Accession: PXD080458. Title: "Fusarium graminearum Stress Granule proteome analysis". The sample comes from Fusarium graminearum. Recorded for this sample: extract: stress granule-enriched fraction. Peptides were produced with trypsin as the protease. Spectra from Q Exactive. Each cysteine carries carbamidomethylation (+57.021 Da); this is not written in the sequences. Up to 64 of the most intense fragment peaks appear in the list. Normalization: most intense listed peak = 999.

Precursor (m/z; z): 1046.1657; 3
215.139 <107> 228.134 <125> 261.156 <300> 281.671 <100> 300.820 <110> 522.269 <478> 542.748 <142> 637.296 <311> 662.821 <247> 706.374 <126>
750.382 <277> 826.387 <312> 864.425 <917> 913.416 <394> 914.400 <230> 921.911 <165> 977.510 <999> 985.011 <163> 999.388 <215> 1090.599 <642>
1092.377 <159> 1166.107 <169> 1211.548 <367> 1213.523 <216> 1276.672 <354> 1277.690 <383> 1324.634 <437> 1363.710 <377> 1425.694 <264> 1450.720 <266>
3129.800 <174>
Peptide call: LVTTGCGHSPSNITCTSSWLINLDNFNK
Match confidence: 99%
Mods: only the fixed ones
Chemical formula: C134H210N38O45S2
Calculated mass: 3135.4754 Da
Bond coverage: 15 of 27
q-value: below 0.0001
Species: Gibberella zeae
Precursor neutral mass: 3135.475 Da
Stretches of unproven order: L1-H8, P10-N12, C15-T16, N25-F26, N27-K28
Assignments:
ion	m/z
y8	977.51
y7	864.43
y9	1090.60
y4	522.27
b13	1324.63
b9	913.42
y11	1363.71
b12	1211.55
y10	1276.67
b8	826.39
y5	637.30
y2	261.16
y6	750.38
y12	1450.72
b14	1425.69
b13^2	662.82
b18-H2O^2	921.91
internal NI	228.13
internal IT	215.14